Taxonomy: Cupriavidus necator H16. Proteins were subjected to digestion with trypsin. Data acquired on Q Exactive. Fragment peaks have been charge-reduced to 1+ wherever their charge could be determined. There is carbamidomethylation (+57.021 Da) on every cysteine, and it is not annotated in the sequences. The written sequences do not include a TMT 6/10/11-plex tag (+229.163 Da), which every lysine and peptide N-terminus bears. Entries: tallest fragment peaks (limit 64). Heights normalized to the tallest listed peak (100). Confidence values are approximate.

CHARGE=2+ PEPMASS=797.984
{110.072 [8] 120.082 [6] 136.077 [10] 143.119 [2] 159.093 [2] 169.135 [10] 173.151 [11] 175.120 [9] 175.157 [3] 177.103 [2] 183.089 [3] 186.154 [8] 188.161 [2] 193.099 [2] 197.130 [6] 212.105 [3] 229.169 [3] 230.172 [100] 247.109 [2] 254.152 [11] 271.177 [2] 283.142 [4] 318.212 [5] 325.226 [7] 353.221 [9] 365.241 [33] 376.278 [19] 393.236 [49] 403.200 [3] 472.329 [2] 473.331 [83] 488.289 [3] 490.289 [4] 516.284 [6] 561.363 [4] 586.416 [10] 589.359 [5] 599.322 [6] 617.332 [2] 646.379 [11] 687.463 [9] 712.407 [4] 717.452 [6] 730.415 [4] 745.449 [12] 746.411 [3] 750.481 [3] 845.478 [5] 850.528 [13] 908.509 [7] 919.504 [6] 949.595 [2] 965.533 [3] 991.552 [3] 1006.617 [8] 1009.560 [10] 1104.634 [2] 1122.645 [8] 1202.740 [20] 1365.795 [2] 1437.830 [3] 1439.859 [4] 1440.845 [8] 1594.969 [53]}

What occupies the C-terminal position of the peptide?
K, lysine.

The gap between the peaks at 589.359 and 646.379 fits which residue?
Taking the difference yields 57.020, in agreement with glycine (G), residue mass 57.021.

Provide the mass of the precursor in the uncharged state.
Mass (neutral) 1593.953 Da, computed as (m/z − 1.00728) × 2.

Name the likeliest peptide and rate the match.
YPVGVYTLPK
Est. probability: 0.99

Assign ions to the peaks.
136.077 is imm Y | 169.135 is int. PV-CO | 197.130 is int. PV | 230.172 is whole tag | 254.152 is int. PVG | 353.221 is int. PVGV | 365.241 is a1 | 376.278 is y1 | 393.236 is b1 | 473.331 is y2 | 490.289 is b2 | 516.284 is int. PVGVY | 561.363 is a3 | 586.416 is y3 | 589.359 is b3 | 617.332 is int. PVGVYT | 646.379 is b4 | 687.463 is y4 | 717.452 is a5 | 745.449 is b5 | 850.528 is y5 | 908.509 is b6 | 949.595 is y6 | 991.552 is b7-H2O | 1006.617 is y7 | 1009.560 is b7 | 1104.634 is b8-H2O | 1122.645 is b8 | 1202.740 is y9 | 1594.969 is prec

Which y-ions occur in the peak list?
y1, y2, y3, y4, y5, y6, y7 and y9.

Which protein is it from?
Adenosylhomocysteinase (ahcY, Q0KF25), residues 419 to 428.

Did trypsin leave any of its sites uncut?
No missed sites.